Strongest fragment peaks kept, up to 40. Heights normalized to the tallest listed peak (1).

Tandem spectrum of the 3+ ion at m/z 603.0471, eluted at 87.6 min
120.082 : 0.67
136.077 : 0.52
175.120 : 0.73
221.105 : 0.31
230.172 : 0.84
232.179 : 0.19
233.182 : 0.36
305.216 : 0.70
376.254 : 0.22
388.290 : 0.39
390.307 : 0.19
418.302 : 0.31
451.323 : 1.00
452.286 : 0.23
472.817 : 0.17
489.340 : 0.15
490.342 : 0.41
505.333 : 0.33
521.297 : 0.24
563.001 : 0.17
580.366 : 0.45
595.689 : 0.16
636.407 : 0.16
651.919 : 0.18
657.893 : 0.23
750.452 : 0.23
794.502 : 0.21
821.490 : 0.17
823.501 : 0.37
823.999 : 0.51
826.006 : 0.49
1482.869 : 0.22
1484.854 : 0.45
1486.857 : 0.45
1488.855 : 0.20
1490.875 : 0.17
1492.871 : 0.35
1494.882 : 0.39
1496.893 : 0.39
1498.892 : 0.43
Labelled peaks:
* 451.323 = y1
* 580.366 = y2
* 794.502 = y4
* 452.286 = b1
* 120.082 = immonium F
* 305.216 = intact tag
Peptide candidates:
1. (+304.21)-FK(+304.21)ETIEK(+304.21) (very high)
Modifications: a TMTpro tag on the N-terminus, a TMTpro tag on K2 and a TMTpro tag on K7
Molecular formula: C65[13C]21H142N12[15N]6O22
Precursor error: +6.7 ppm
Explained intensity: 23%
Taxon: Mus musculus

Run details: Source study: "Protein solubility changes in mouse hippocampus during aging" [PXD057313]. The sample derives from Mus musculus. Recorded for this sample: run type: fraction series; material: hippocampus; fraction: 11. Enzymatic digestion was performed using trypsin. How were the spectra acquired? On Orbitrap Exploris 480, using HCD.